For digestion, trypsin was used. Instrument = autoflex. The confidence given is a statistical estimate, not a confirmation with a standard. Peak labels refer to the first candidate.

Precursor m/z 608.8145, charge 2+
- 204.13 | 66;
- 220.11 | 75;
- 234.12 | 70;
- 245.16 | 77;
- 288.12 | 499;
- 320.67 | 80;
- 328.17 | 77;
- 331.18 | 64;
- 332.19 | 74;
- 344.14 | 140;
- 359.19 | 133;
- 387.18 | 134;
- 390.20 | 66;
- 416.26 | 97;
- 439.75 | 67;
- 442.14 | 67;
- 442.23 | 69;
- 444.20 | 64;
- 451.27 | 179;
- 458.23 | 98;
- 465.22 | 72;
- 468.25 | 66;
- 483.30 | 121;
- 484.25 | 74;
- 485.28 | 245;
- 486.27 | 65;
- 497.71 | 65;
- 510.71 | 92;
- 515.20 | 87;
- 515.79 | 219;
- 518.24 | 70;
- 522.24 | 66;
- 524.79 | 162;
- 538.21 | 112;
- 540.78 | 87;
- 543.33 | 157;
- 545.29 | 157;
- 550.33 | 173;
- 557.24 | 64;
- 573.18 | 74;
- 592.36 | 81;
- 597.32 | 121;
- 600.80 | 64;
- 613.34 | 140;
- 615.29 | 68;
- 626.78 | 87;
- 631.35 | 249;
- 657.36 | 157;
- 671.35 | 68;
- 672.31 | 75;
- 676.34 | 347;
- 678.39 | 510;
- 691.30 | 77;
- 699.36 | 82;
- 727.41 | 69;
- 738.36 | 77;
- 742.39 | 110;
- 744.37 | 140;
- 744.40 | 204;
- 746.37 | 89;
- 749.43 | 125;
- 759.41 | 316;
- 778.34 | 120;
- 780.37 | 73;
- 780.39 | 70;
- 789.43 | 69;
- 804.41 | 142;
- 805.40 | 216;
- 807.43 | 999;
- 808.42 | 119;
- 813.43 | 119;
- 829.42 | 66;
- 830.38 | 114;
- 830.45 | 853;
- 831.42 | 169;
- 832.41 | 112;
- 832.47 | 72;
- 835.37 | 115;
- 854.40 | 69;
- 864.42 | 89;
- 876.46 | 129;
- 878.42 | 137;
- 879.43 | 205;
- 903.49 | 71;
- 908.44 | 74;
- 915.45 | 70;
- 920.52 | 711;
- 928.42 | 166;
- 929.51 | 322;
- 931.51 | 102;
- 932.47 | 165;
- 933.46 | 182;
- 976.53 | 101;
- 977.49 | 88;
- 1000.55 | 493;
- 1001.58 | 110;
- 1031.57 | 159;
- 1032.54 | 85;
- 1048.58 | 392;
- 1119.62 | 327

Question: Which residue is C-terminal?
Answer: K (lysine).

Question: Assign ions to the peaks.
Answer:
830.45: y7
288.12: b3
1000.55: y9
929.51: y8
759.41: y6
631.35: y5
387.18: b4
359.19: a4
813.43: y7-NH3
742.39: y6-NH3
699.36: b7
332.19: y3

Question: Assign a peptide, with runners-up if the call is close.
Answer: SEAVAQLWGQK
How sure: 99%

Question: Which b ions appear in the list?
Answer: b3, b4 and b7.

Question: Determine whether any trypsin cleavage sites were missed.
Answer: None.

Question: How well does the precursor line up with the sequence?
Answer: Calculation gives m/z 608.8197, hence an error of -8.5 ppm.